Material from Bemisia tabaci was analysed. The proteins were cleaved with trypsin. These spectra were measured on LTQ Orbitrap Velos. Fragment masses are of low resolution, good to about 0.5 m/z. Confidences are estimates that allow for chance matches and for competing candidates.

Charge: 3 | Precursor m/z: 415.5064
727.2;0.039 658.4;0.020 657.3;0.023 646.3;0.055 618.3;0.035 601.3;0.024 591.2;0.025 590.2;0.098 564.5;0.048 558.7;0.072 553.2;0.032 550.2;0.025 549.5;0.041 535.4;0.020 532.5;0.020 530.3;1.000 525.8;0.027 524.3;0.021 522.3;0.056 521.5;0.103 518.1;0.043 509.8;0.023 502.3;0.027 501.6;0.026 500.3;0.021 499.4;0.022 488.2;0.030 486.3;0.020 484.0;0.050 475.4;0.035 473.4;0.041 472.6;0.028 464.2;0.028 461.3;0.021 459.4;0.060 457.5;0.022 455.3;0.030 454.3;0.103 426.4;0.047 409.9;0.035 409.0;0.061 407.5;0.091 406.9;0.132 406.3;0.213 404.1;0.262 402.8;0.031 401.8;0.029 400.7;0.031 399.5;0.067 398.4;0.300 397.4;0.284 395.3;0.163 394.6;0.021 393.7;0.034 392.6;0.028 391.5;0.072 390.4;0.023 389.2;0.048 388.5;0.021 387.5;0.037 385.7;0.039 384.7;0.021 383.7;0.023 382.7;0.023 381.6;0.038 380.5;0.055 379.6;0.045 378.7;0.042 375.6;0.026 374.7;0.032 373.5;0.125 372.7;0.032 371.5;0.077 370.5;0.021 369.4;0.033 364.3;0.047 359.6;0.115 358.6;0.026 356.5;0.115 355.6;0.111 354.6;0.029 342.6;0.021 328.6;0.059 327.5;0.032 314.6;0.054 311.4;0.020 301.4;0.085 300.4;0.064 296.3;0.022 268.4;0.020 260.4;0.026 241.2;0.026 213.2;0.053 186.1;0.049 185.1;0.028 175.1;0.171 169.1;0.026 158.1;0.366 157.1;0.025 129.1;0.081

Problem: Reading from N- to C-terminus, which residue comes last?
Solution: K, that is, lysine.

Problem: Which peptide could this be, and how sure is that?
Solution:
1) GKGGSMHMYC[Methylthio]K (99%)

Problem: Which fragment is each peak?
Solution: 590.2 -> y4 | 727.2 -> y5 +H | 530.3 -> y9²⁺ | 186.1 -> b2 +GK | 129.1 -> y1-H2O | 158.1 -> a2 | 591.2 -> y4 iso1

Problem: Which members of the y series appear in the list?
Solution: y4, y5 and y9.

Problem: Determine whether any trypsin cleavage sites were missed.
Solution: 1, located after K2.

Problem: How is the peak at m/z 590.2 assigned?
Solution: m/z 590.2 is assigned as y4, that is, the last 4 residues (MYCK), charge 1+.